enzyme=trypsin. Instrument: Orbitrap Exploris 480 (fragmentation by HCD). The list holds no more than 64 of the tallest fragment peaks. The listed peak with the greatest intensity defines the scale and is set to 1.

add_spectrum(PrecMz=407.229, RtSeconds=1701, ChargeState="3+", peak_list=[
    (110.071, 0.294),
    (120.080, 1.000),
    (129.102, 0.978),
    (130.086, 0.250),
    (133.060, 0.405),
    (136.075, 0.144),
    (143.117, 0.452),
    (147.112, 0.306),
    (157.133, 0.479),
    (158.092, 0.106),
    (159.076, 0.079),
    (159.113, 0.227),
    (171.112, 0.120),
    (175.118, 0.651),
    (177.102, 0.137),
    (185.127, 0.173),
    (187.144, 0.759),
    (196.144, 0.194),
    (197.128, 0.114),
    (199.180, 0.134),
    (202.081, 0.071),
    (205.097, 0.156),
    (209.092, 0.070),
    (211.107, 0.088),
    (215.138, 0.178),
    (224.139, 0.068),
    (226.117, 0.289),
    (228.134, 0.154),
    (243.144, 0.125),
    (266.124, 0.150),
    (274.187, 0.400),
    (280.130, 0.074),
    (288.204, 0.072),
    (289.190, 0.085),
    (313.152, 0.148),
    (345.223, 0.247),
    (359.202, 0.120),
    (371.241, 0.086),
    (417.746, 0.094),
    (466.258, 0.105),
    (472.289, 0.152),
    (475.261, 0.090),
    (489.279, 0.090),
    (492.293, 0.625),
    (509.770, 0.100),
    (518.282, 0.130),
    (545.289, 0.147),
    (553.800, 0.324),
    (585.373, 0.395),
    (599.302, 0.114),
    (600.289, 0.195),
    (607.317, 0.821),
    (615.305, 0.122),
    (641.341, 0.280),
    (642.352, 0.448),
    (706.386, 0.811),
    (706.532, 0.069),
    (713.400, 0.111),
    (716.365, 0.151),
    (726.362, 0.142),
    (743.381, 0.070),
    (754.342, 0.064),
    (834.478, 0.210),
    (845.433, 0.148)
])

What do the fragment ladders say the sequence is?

The precursor ion (m/z 407.229, charge 3+) has a neutral mass of 1218.665 Da.

The y ladder begins at 19.018 (water plus a proton) and is read from the C-terminus:
y1 175.118: +156.100 = R
y2 288.204: +113.086 = L/I
y3 345.223: +57.019 = G
y4 492.293: +147.070 = F
y5 607.317: +115.024 = D
y6 706.386: +99.069 = V
y7 834.478: +128.092 = K
From the final y ion to the whole peptide (MH+): 385.19 = an unresolved gap

Putting the steps together: [385.19 Da]KVDFGLR. This is not a full sequence. L = Leu or Ile.

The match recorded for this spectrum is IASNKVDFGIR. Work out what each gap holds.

Gap 385.19 -> IASN (385.196)
The peptide's calculated mass is 1218.672 Da.

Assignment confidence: 99%
Assigned peaks: 120.080 (Imm-F), 157.133 (a2), 158.092 (y1-NH3), 175.118 (y1), 185.127 (b2), 288.204 (y2), 345.223 (y3), 417.746 (y7^2), 466.258 (y8-NH3^2), 475.261 (y4-NH3), 492.293 (y4), 509.770 (y9-NH3^2), 518.282 (y9^2), 545.289 (y10-NH3^2), 553.800 (y10^2), 607.317 (y5), 706.386 (y6), 834.478 (y7)